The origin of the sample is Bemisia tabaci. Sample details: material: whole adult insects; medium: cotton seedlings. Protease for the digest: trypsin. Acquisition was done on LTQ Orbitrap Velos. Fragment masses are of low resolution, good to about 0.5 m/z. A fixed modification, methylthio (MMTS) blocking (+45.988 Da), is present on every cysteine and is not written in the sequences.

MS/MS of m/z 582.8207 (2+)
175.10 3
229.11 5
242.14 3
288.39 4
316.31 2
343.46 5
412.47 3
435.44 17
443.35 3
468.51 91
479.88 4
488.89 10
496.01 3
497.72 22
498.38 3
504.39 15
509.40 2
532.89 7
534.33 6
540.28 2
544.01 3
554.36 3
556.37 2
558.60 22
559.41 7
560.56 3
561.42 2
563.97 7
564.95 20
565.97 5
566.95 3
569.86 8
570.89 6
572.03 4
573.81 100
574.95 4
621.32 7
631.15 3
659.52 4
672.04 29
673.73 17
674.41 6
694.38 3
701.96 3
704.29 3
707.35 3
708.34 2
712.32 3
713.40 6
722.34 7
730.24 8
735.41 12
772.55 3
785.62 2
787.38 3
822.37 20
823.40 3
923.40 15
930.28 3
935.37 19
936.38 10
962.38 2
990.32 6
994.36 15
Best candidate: GIATSNSVFLR
Confidence: 99%
Next best: none
Mods: none | Mass error: -2.6 ppm | Cleavages seen: 8 of 10 | From protein: Neuroglian (BEMITA_LOCUS10690, A0A9P0F7B6) | Protein positions: 119-129 | Protein's organism: Bemisia tabaci | Precursor neutral mass: 1163.627 Da
Ions assigned:
y1 175.10
b3 242.14
y3 435.44
y9-H2O++ 488.89
y9++ 497.72
y4 534.33
precursor-H2O++ 573.81
y5 621.32
b7 631.15
b8-H2O 712.32
b8-NH3 713.40
b8 730.24
y6 735.41
y7 822.37
y7 13C 823.40
y8 923.40
b10 990.32
y9 994.36